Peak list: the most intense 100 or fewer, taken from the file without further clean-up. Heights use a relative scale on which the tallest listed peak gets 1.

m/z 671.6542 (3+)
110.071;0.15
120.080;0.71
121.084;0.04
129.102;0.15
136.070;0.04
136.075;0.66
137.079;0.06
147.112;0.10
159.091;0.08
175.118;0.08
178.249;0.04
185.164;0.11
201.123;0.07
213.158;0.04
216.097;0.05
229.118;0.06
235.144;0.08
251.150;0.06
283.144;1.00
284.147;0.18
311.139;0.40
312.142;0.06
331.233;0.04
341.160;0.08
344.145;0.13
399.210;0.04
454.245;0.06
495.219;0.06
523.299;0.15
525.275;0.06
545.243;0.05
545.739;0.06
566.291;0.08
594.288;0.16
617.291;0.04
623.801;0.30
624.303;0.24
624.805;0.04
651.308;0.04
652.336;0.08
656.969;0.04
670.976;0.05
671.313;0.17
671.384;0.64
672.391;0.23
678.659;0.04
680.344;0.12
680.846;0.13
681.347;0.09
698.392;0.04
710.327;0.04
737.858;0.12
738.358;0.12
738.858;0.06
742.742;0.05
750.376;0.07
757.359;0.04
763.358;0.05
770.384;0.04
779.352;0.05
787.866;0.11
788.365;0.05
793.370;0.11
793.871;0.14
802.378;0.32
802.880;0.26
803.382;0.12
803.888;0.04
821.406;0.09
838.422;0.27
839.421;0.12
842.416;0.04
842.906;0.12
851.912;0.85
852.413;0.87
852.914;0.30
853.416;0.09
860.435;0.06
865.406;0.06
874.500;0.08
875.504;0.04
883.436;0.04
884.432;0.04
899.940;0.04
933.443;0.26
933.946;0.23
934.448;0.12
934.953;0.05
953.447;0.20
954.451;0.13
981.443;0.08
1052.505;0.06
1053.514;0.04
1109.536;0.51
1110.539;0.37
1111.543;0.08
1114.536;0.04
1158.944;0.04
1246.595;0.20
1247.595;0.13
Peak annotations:
y1 147.11
y4 523.30
y5 652.34
y6 838.42
y7 953.45
y8 1052.51
y9 1109.54
y10 1246.60
y10²⁺ 623.80
y11²⁺ 680.34
y12²⁺ 737.86
y13²⁺ 802.38
y14²⁺ 851.91
y15²⁺ 933.44
b2 311.14
y1-H2O 129.10
y13-H2O²⁺ 793.37
y13-NH3²⁺ 793.87
y14-H2O²⁺ 842.91
a2 283.14
int(VE-CO) 201.12
int(VE) 229.12
int(IH) 251.15
int(VED) 344.15
int(EDIH) 495.22
immonium H 110.07
immonium F 120.08
immonium Y 136.08
immonium W 159.09
immonium F iso1 121.08
immonium Y iso1 137.08
a2 iso1 284.15
b2 iso1 312.14
y10²⁺ iso1 624.30
y10²⁺ iso2 624.81
y11²⁺ iso1 680.85
y11²⁺ iso2 681.35
y12²⁺ iso1 738.36
y12²⁺ iso2 738.86
y13²⁺ iso1 802.88
y13²⁺ iso2 803.38
y13²⁺ iso3 803.89
y6 iso1 839.42
y14²⁺ iso1 852.41
y14²⁺ iso2 852.91
y14²⁺ iso3 853.42
y15²⁺ iso1 933.95
y15²⁺ iso2 934.45
y15²⁺ iso3 934.95
y7 iso1 954.45
y8 iso1 1053.51
y9 iso1 1110.54
y9 iso2 1111.54
y10 iso1 1247.60
Interpretation: FYVEDIHGVDWEGYRK
Est. probability: 0.99
PTMs: none
Chemical formula: C94H129N23O27
Theoretical neutral mass: 2011.9428 Da
Precursor error: -1.0 ppm
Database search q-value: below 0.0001
Stretches of unproven order: G13-R15

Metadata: Taxonomy: Prevotella intermedia ATCC 25611 = DSM 20706. Recorded for this sample: strain: ATCC 25611. Proteolysis: trypsin. Acquired on Orbitrap Fusion Lumos.